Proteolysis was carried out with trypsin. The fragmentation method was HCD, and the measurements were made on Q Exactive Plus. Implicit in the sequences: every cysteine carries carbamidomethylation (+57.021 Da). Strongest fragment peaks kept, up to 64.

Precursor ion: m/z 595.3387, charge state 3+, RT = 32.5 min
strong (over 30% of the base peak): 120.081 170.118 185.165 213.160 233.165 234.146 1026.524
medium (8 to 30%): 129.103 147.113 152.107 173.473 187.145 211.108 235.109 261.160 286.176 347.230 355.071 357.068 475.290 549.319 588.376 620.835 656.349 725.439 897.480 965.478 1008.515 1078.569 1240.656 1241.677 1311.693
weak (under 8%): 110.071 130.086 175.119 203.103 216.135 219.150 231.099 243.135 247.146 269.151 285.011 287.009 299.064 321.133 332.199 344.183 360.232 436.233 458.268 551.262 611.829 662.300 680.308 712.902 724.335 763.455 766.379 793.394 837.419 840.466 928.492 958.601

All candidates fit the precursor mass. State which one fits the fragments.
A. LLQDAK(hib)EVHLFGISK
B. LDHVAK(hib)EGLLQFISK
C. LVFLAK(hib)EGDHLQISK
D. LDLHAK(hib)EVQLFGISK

C, which is LVFLAK(hib)EGDHLQISK.

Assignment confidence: 0.90
Ions assigned: y1+ +K 147.113; y2+ +S 234.146; y3+ +I 347.230; y4+ +Q 475.290; y5+ +L 588.376; y6+ +H 725.439; y7+ +D 840.466; y8+ +G 897.480; y9+ +E 1026.524; y10+ +K(hib) 1240.656; y10++ 620.835; y11+ +A 1311.693; y11++ 656.349; y12++ +L 712.902; b2+ +LV 213.160; b3+ +F 360.232; y1-H2O+ 129.103; y1-NH3+ 130.086; y2-H2O+ 216.135; y4-NH3+ 458.268; y5-NH3++ 286.176; y9-H2O+ 1008.515; y10-H2O++ 611.829; a2+ 185.165; internal VF-CO 219.150; internal FL-CO 233.165; internal VF 247.146; internal FL 261.160; internal FLA 332.199; internal K(hib)E 344.183; imm H 110.071; imm F 120.081